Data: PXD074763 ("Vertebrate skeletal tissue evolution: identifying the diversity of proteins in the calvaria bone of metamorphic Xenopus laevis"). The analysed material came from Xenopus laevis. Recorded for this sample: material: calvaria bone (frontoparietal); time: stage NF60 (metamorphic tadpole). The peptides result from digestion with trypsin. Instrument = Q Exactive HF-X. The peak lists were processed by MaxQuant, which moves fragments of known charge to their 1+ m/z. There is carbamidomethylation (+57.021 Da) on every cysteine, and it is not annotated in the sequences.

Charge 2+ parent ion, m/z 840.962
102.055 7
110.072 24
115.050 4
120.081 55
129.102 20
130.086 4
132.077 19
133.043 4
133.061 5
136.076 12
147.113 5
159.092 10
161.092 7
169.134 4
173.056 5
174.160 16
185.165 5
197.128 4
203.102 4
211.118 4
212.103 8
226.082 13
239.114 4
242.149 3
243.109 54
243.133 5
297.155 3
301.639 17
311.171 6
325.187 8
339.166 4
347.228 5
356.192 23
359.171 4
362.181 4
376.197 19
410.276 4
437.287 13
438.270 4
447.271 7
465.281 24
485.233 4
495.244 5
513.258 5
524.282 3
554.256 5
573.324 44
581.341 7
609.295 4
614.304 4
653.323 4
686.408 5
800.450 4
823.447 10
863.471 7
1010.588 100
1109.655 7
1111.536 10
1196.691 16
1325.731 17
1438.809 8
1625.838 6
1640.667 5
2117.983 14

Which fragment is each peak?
{"imm E": 102.055, "y1-H2O": 129.102, "y1-NH3": 130.086, "y1": 147.113, "internal VP-CO": 169.134, "internal VP": 197.128, "b2-NH3": 226.082, "internal QL": 242.149, "b2": 243.109, "internal LE": 243.133, "internal PLN": 325.187, "b3-NH3": 339.166, "y3": 347.228, "b3": 356.192, "internal PLNL": 438.270, "b4": 485.233, "b5-H2O": 554.256, "y5": 573.324, "b6-H2O": 653.323, "y6": 686.408, "y7": 800.450, "y9": 1010.588, "y10": 1109.655, "y11": 1196.691, "y12": 1325.731, "y13": 1438.809}

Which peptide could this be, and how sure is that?
NQLESVPLNLPESLK
Certainty: confident

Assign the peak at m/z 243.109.
m/z 243.109 represents b2, namely the first 2 residues (NQ), charge 1+.